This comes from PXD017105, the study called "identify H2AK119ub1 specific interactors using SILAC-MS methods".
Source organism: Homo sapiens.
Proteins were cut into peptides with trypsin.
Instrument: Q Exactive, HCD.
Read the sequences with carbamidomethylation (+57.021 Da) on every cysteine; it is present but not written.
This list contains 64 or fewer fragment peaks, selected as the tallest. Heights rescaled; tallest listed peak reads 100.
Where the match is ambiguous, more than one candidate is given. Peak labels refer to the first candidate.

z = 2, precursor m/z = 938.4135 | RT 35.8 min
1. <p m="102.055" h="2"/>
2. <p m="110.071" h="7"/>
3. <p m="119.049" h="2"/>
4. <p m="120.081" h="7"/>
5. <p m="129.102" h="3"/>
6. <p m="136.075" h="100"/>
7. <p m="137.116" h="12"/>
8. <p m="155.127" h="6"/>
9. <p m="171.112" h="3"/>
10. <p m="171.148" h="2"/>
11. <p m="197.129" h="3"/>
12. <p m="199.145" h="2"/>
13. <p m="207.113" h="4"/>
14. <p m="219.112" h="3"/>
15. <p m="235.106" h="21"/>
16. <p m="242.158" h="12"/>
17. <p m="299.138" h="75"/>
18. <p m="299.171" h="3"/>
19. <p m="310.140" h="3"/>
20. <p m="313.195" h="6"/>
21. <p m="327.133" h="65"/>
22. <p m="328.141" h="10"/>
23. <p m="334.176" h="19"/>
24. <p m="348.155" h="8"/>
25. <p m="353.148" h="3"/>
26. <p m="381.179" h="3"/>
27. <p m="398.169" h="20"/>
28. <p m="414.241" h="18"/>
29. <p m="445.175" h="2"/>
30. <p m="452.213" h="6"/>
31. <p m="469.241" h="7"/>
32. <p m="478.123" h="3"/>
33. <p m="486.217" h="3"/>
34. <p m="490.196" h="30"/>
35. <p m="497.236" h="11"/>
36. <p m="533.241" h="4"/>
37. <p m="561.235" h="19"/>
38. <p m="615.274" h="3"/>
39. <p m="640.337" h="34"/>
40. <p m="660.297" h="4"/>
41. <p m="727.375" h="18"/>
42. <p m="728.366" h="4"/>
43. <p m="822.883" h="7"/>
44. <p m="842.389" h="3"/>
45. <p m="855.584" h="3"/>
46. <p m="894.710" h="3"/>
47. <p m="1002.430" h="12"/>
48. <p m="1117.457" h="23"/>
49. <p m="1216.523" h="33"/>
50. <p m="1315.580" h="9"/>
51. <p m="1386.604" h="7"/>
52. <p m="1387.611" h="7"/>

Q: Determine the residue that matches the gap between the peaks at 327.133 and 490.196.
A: The step is 163.063; tyrosine (Y) has residue mass 163.063 and matches it.

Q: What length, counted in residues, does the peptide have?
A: A total of 16 residues.

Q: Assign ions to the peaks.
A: 102.055 is immonium E | 136.075 is immonium Y | 137.116 is y1-H2O | 155.127 is y1 | 171.112 is internal AV | 171.148 is internal VV-CO | 199.145 is internal VV | 207.113 is internal YA-CO | 235.106 is internal YA | 242.158 is y2 | 299.138 is a2 | 313.195 is y3 | 327.133 is b2 | 334.176 is internal YAV | 398.169 is internal YYA | 414.241 is y4 | 478.123 is internal DCDS | 486.217 is internal PETAS | 490.196 is b3 | 497.236 is internal YYAV | 533.241 is a4 | 561.235 is b4 | 640.337 is y6 | 660.297 is b5 | 727.375 is y7 | 842.389 is y8 | 1002.430 is y9 | 1117.457 is y10 | 1216.523 is y11 | 1315.580 is y12 | 1386.604 is y13 | 1387.611 is y13 isotope

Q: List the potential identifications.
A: YYYAVVDCDSPETASK(+8)
Estimated probability: 0.99

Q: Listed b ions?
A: b2, b3, b4 and b5.

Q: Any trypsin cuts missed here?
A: There are none.

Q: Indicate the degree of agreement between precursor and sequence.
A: Using the theoretical m/z of 938.4135, one obtains an error of 0.0 ppm.